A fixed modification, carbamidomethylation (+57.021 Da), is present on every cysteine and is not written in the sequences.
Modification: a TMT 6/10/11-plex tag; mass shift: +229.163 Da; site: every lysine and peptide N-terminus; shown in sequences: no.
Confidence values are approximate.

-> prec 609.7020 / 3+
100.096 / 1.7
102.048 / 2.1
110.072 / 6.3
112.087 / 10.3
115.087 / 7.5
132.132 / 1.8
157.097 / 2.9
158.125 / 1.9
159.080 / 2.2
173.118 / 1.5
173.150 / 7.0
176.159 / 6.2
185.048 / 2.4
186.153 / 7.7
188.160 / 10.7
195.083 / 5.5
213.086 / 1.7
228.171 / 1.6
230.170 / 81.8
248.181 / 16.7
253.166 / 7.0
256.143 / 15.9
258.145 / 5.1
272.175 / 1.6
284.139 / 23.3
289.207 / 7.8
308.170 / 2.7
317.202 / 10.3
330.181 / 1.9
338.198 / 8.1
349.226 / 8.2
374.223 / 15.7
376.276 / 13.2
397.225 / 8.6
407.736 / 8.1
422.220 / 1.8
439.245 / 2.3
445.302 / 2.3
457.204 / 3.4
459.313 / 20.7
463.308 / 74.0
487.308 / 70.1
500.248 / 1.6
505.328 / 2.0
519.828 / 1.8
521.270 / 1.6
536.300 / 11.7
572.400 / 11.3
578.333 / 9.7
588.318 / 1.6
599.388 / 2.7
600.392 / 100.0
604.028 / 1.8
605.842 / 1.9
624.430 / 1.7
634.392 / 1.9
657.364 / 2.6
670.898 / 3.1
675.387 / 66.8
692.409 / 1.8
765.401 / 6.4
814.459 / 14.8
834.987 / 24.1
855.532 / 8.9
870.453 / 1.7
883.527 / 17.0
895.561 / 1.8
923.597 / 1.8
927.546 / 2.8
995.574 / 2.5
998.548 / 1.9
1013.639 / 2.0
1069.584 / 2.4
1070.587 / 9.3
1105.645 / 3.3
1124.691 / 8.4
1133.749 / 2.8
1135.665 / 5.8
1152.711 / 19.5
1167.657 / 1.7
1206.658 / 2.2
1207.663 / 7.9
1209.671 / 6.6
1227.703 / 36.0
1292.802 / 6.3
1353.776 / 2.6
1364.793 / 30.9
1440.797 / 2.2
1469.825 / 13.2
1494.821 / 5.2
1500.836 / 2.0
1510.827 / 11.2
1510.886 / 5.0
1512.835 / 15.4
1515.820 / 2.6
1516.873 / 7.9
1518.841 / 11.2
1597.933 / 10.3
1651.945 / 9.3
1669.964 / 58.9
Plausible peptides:
1) SGLLPWLRPDSK (confidence 0.99)
Mods: only the fixed ones | Calculated mass: 1826.0820 Da | Explained intensity: 64% | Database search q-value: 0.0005 | Organism: Homo sapiens | Measured neutral mass: 1826.084 Da | Residues whose order the peaks leave open: P5-W6, L7-R8
Marked peaks:
ion	m/z
y1	376.28
y2	463.31
y3	578.33
y4	675.39
y4++	338.20
y8	1227.70
y9++	670.90
y11	1510.89
b1	317.20
b2	374.22
b3	487.31
b4	600.39
b6	883.53
b8	1152.71
b10	1364.79
y2-H2O	445.30
y5-NH3	814.46
y5-NH3++	407.74
y6-NH3	927.55
y8-NH3++	605.84
a1	289.21
a3	459.31
a4	572.40
a6	855.53
precursor-NH3+++	604.03
internal PD	213.09
internal PW-CO	256.14
internal PW	284.14
internal LPW	397.23
internal PWLRPD	765.40
immonium R-NH3	112.09
intact tag	230.17

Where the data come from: Sample species: Homo sapiens. The sample: material: secretome (cell culture supernatant). enzyme=trypsin. These spectra were measured on Q Exactive.